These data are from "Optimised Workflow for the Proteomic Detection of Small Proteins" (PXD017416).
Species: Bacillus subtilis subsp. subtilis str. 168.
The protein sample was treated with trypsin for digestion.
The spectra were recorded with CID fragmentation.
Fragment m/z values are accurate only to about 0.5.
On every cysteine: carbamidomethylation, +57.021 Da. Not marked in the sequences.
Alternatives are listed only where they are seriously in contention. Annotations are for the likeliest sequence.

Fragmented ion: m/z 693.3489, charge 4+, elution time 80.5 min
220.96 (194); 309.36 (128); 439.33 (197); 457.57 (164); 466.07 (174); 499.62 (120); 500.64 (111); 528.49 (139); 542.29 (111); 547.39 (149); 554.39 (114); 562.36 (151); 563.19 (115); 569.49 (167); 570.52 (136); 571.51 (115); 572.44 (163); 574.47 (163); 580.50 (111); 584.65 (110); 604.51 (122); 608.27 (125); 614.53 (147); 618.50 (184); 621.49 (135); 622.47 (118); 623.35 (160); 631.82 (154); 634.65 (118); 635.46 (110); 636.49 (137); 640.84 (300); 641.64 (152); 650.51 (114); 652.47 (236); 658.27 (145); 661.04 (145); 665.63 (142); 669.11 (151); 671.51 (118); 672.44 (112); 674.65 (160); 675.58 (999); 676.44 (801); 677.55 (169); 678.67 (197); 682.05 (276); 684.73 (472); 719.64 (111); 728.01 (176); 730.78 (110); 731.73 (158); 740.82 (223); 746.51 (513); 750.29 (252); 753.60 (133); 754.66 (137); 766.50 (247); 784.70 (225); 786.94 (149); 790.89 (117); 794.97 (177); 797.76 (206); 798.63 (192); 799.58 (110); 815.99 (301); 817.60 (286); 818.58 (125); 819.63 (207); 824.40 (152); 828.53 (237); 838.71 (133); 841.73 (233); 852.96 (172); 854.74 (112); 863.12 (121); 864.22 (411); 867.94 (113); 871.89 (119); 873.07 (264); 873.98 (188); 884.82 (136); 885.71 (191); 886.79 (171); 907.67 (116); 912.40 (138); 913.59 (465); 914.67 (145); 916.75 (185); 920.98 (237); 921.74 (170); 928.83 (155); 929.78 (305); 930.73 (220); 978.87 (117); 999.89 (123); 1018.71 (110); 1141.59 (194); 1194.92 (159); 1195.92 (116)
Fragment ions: 574.47 is y5, 675.58 is y6, 746.51 is y7, 817.60 is y8, 930.73 is y9, 750.29 is y14 2+, 873.07 is y16 2+, 929.78 is y17 2+, 572.44 is b5, 913.59 is b8, 1141.59 is b10, 864.22 is y16-H2O 2+, 554.39 is b5-H2O, 684.73 is b12-H2O 2+ or y13-H2O 2+, 818.58 is y8 13C, 914.67 is b8 13C
Top hit: EEVVDPEDIDMLQDLVLAATNEALK [0.99]
Theoretical neutral mass: 2769.3630 Da | Error: +1.3 ppm | Explained intensity: 27% | Bond coverage: 10 of 24 | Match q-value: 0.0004 | Protein match: Nucleoid-associated protein YaaK (yaaK, P24281) | Location: 60-84 | Protein's organism: Bacillus subtilis